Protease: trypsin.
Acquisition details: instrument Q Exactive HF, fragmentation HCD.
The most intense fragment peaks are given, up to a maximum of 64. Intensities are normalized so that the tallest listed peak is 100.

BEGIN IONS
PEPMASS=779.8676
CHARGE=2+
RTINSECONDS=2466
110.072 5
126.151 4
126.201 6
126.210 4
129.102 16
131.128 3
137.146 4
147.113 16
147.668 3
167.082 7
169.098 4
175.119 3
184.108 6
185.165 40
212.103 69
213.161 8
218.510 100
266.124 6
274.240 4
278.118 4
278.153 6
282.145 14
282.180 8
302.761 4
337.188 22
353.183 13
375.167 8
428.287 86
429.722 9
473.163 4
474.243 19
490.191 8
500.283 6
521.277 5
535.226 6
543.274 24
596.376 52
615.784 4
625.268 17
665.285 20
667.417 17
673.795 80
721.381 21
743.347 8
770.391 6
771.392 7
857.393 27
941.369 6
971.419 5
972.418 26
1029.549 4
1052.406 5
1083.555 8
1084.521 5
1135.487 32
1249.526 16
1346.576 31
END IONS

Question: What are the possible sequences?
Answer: LVPNYDNAEHQMK - 99%

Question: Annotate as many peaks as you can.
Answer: 673.795 is y11(2+), 185.165 is a2, 1135.487 is y9, 1346.576 is y11, 857.393 is y7, 972.418 is y8, 543.274 is y4, 665.285 is y11-NH3(2+), 625.268 is y10(2+), 1249.526 is y10, 147.113 is y1, 129.102 is y1-H2O, 213.161 is b2, 375.167 is internal-PNY, 490.191 is internal-PNYD, 743.347 is y6, 278.153 is y2, 110.072 is imm(H)

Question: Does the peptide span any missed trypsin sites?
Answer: None.

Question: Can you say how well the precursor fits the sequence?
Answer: Since the calculated m/z is 779.8696, the error works out to -2.5 ppm.

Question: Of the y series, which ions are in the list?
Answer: y1, y2, y4, y6, y7, y8, y9, y10 and y11.

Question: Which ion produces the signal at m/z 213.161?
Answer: Peak at m/z 213.161, assigned b2: the first 2 residues (LV), charge 1+.